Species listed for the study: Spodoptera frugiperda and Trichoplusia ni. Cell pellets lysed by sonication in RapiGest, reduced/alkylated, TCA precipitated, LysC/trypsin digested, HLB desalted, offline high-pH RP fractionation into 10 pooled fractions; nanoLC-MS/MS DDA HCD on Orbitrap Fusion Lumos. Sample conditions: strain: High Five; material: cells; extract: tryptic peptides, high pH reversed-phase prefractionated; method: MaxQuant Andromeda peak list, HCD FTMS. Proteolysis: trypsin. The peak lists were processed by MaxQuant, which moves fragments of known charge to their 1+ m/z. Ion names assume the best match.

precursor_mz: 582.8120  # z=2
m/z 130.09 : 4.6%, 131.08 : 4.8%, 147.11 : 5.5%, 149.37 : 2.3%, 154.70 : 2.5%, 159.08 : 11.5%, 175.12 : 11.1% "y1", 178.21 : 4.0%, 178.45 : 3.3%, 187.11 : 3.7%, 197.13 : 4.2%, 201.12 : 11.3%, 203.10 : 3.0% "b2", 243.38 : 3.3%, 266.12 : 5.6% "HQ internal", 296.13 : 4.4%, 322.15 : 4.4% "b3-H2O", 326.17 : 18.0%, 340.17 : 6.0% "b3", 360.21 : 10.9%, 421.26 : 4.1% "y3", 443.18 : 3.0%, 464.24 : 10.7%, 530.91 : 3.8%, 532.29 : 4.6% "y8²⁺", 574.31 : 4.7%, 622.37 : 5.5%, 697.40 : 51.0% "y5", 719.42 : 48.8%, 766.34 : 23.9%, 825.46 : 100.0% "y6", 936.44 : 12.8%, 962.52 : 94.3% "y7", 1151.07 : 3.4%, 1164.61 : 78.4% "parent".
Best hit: TTHQYLFVR
Confidence: 99%
Theoretical neutral mass: 1163.6087 Da
Mass error: +0.6 ppm
Share of listed intensity explained: 63%
Backbone bonds with an ion: 6 of 8
Stretches of unproven order: Y5-L6, F7-V8